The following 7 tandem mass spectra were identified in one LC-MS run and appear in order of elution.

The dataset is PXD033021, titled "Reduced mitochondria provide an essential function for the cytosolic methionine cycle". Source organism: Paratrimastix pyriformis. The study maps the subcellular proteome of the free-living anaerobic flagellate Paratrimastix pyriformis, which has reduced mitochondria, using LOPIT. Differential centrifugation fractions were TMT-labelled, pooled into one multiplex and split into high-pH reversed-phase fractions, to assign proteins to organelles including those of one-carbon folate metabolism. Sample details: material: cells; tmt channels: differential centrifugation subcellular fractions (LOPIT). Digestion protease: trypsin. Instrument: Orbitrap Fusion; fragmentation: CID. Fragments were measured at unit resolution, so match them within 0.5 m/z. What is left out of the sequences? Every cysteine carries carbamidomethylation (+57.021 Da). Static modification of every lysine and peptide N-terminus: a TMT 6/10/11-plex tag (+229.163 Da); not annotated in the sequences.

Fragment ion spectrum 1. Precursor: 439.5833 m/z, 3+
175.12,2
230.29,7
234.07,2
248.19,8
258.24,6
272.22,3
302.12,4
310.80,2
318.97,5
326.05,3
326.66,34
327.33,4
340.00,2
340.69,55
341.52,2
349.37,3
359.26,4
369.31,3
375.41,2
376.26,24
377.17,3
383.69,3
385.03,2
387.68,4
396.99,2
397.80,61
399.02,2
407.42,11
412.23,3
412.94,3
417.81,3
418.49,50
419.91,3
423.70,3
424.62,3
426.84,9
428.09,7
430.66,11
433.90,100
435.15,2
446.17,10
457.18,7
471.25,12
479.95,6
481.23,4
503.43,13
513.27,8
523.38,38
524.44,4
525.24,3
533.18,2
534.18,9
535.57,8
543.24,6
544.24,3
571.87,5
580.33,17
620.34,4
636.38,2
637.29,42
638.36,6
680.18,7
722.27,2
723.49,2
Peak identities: 376.26 is y1 +K | 523.38 is y2 +F | 637.29 is y3 +N | 387.68 is y4++ +H | 446.17 is b2 +ES | 543.24 is b3 +P | 340.69 is b4++ +H | 397.80 is b5++ +N | 620.34 is y3-NH3 | 433.90 is prec-H2O+++ | 377.17 is y1 iso1 | 524.44 is y2 iso1 | 544.24 is b3 iso1 | 638.36 is y3 iso1
Peptide call: ESPHNFK - secure
Calculated monoisotopic mass: 1315.7290 Da; Species: Paratrimastix pyriformis; Neutral mass: 1315.728 Da

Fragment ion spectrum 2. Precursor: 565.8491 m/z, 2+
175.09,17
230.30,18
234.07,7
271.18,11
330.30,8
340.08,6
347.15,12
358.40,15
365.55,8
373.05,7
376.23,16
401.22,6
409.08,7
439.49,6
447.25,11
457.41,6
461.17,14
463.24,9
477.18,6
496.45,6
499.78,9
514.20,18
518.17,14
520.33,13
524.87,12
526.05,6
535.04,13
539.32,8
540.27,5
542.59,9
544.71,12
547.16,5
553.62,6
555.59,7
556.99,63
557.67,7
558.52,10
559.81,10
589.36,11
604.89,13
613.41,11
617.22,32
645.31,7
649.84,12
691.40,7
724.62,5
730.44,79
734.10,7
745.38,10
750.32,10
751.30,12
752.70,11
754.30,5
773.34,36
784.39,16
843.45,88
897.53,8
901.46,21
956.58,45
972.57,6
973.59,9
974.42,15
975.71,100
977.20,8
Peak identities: 175.09 is y1 +R | 401.22 is y3 +LL | 514.20 is y4 +L | 613.41 is y5 +V | 773.34 is y6 +C | 358.40 is b1 +Q | 518.17 is b2 +C | 617.22 is b3 +V | 730.44 is b4 +L | 843.45 is b5 +L | 956.58 is b6 +L | 271.18 is y2-NH3 | 330.30 is a1 | 589.36 is a3 | 556.99 is prec-H2O++
Peptide call: QCVLLLR - secure
Calculated monoisotopic mass: 1129.6844 Da; Species: Paratrimastix pyriformis; Neutral mass: 1129.684 Da

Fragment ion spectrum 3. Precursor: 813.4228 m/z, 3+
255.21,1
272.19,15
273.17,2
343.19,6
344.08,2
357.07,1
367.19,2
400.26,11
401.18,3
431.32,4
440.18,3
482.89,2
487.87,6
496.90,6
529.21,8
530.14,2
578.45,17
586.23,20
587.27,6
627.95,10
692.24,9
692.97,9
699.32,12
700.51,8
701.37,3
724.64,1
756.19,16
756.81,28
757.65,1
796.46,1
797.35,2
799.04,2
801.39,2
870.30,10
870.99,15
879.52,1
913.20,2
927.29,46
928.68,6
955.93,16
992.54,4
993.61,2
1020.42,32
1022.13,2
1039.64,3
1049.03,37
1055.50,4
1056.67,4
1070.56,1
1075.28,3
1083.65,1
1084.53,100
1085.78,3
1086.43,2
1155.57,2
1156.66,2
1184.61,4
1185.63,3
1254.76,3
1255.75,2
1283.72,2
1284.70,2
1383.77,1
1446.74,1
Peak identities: 272.19 is y2 +PR | 343.19 is y3 +A | 400.26 is y4 +G | 529.21 is y5 +E | 586.23 is y6 +G | 699.32 is y7 +L | 1055.50 is y10 +QID | 1184.61 is y11 +E | 1446.74 is y13 +YV | 367.19 is b1 +H | 440.18 is b6++ | 992.54 is b7 +L | 496.90 is b7++ | 1155.57 is b8 +Y | 578.45 is b8++ | 1254.76 is b9 +V | 627.95 is b9++ | 692.24 is b10++ +E | 756.81 is b11++ +Q | 870.30 is b13++ +ID | 955.93 is b15++ +LG | 1020.42 is b16++ +E | 1084.53 is b18++ +GA | 797.35 is y8-NH3 | 1039.64 is b17-H2O++ | 927.29 is y9 or b14++ | 401.18 is y4 iso1 | 530.14 is y5 iso1 | 587.27 is y6 iso1 | 993.61 is b7 iso1 | 1185.63 is y11 iso1 | 1255.75 is b9 iso1
Peptide call: HPQADTLYVEQIDLGEGAPR - secure
Calculated monoisotopic mass: 2437.2440 Da; Species: Paratrimastix pyriformis; Neutral mass: 2437.247 Da

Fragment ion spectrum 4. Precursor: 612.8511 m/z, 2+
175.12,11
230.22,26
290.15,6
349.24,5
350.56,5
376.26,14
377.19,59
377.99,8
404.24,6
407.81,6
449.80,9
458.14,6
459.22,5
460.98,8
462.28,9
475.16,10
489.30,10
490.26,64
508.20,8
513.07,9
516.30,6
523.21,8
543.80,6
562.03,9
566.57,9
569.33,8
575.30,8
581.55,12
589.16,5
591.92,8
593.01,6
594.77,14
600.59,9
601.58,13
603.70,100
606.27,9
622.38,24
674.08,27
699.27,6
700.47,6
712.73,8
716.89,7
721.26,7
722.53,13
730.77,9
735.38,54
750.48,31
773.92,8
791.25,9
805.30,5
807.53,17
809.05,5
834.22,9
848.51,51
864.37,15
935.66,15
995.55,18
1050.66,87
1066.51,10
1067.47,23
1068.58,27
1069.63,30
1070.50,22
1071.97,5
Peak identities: 175.12 is y1 +R | 290.15 is y2 +D | 475.16 is y5 +GGA | 622.38 is y6 +F | 735.38 is y7 +I | 848.51 is y8 +L | 377.19 is b1 +F | 490.26 is b2 +L | 750.48 is b4 +IF | 807.53 is b5 +G | 864.37 is b6 +G | 935.66 is b7 +A | 1050.66 is b8 +D | 458.14 is y5-NH3 | 349.24 is a1 | 462.28 is a2 | 575.30 is a3 | 722.53 is a4 | 603.70 is prec-H2O++ | 377.99 is b1 iso1
Peptide call: FLIFGGADR - secure
Calculated monoisotopic mass: 1223.6865 Da; Species: Paratrimastix pyriformis; Neutral mass: 1223.688 Da

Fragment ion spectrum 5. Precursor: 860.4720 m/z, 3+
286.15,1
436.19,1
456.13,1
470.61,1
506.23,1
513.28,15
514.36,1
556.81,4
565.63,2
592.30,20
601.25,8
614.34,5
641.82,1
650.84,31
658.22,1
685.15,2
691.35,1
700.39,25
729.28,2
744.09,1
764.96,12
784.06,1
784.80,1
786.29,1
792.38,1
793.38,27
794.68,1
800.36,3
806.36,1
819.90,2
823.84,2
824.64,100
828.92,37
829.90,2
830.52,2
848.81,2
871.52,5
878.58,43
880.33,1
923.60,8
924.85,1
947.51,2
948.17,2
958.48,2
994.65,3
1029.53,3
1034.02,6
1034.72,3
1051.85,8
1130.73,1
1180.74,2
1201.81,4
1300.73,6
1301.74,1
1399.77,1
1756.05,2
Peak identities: 513.28 is y4 | 614.34 is y5 +T | 824.64 is y7 +PL | 923.60 is y8 +V | 994.65 is y9 +A | 1051.85 is y10 +G | 729.28 is b7 | 800.36 is b8 +A | 871.52 is b9 +A | 1029.53 is b11 +SA | 1201.81 is b13 +TA | 1300.73 is b14 +V | 650.84 is b14++ | 1399.77 is b15 +V | 700.39 is b15++ | 764.96 is b16++ +E | 793.38 is b17++ +G | 828.92 is b18++ +A | 878.58 is b19++ +V | 1034.02 is b22++ +PLT | 592.30 is b13-H2O++ | 514.36 is y4 iso1 | 1301.74 is b14 iso1
Peptide call: AGGADGAAASATAVVEGAVPLTPIQR - secure
Calculated monoisotopic mass: 2578.3918 Da; Species: Paratrimastix pyriformis; Neutral mass: 2578.394 Da

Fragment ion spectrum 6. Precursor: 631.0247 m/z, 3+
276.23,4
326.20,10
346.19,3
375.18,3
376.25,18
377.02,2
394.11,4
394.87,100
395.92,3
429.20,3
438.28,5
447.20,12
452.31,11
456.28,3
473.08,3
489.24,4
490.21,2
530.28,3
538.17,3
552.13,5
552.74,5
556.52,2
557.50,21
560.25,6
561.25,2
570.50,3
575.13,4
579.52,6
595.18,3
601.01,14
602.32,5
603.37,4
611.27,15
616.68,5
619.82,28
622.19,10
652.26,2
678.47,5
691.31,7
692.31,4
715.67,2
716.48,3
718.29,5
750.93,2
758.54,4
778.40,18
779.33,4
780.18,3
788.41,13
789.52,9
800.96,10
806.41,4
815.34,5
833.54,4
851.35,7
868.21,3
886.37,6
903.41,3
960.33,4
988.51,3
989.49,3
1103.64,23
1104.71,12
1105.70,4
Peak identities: 376.25 is y1 +K | 447.20 is y2 +A | 691.31 is y4 +PF | 788.41 is y5 +P | 394.87 is y5++ | 903.41 is y6 +D | 452.31 is y6++ | 557.50 is y8++ +PL | 489.24 is b2 +QM | 560.25 is b3 +A | 778.40 is b5 +AF | 438.28 is b6++ +P | 988.51 is b7 +L | 1103.64 is b8 +D | 601.01 is b9++ +P | 561.25 is b3 iso1 | 692.31 is y4 iso1 | 779.33 is b5 iso1 | 789.52 is y5 iso1 | 1104.71 is b8 iso1
Peptide call: QMAAFPLDPPFAK - secure
Calculated monoisotopic mass: 1890.0479 Da; Species: Paratrimastix pyriformis; Neutral mass: 1890.052 Da

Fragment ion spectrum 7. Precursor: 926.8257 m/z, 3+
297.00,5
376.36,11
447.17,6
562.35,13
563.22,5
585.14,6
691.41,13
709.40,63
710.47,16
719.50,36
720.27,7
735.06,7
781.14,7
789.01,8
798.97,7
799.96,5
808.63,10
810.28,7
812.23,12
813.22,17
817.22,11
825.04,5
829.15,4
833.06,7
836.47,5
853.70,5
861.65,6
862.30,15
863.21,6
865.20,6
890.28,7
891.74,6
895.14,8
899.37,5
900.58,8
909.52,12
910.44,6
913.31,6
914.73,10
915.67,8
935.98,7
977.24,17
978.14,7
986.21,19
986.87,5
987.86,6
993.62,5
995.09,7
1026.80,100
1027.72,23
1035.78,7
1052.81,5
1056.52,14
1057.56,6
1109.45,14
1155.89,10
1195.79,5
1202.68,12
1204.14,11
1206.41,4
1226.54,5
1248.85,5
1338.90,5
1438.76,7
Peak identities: 376.36 is y1 +K | 447.17 is y2 +A | 562.35 is y3 +D | 709.40 is y4 +F | 808.63 is y5 +V | 909.52 is y6 +T | 1056.52 is y7 +F | 1155.89 is y8 +V | 836.47 is b5 | 719.50 is b11++ | 812.23 is b12++ +W | 862.30 is b13++ +V | 986.21 is b15++ +FT | 1035.78 is b16++ +V | 691.41 is y4-H2O | 977.24 is b15-H2O++ | 1026.80 is b16-H2O++ | 1109.45 is b17++ or b8-H2O | 563.22 is y3 iso1 | 710.47 is y4 iso1 | 910.44 is y6 iso1 | 1057.56 is y7 iso1
Peptide call: TYQLTM[Oxidation]SGPNVWVFTVFDAK - secure
Calculated monoisotopic mass: 2777.4504 Da; Species: Paratrimastix pyriformis; Neutral mass: 2777.455 Da